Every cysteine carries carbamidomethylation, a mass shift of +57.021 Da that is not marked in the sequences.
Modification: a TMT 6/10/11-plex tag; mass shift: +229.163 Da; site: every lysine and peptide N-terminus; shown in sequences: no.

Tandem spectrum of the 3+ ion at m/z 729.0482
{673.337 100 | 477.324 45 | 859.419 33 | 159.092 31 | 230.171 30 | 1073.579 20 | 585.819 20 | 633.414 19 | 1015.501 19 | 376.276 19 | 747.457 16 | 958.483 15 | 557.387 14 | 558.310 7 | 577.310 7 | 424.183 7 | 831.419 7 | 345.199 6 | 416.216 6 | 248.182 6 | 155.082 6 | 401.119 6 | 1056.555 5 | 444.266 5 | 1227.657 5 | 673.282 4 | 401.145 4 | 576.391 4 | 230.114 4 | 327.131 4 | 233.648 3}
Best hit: DVNDWVGPPNDNGVTK
Certainty: 99%
Modifications: only the fixed ones | Precursor error: +0.5 ppm | Explained intensity: 91% | Bonds covered: 13 of 15 | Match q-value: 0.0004
What each peak is: 376.276: y1 | 477.324: y2 | 576.391: y3 | 633.414: y4 | 747.457: y5 | 1073.579: y8 | 585.819: y9++ | 1227.657: y10 | 345.199: b1 | 444.266: b2 | 558.310: b3 | 673.337: b4 | 859.419: b5 | 958.483: b6 | 1015.501: b7 | 1056.555: y8-NH3 | 577.310: y9-NH3++ | 831.419: a5 | 155.082: int(GP) | 327.131: int(PND) | 401.145: int(NDNG) | 424.183: int(PPND) | 159.092: Imm-W | 230.171: tag ion

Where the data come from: Proteins were cut into peptides with trypsin. Measured on Q Exactive HF.